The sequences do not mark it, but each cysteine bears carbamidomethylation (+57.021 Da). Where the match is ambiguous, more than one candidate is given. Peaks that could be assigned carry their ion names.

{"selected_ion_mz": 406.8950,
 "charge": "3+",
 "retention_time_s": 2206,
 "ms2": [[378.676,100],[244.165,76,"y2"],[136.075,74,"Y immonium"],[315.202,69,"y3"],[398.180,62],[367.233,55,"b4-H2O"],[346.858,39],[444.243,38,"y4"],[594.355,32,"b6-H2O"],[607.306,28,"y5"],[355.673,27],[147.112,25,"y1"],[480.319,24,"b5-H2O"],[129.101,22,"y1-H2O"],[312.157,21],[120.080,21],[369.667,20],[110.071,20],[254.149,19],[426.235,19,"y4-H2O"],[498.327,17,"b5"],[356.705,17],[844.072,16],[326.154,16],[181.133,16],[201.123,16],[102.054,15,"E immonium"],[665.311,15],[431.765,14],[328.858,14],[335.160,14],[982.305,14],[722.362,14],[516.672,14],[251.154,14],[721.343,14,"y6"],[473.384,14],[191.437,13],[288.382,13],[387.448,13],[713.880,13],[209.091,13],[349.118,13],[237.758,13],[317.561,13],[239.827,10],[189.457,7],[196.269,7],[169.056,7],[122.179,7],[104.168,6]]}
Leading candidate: ILTGLNYEAPK - 0.99
PTMs: none
Theoretical neutral mass: 1217.6656 Da
Mass error: -2.0 ppm
Intensity explained: 42%
Backbone bonds with an ion: 6 of 10
Observed mass: 1217.663 Da

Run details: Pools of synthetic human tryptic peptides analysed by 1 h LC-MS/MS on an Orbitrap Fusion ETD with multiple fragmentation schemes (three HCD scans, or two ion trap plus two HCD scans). Sample conditions: run type: standard. Spectra were acquired by HCD fragmentation. No biological sample was used; the peptides were synthesised.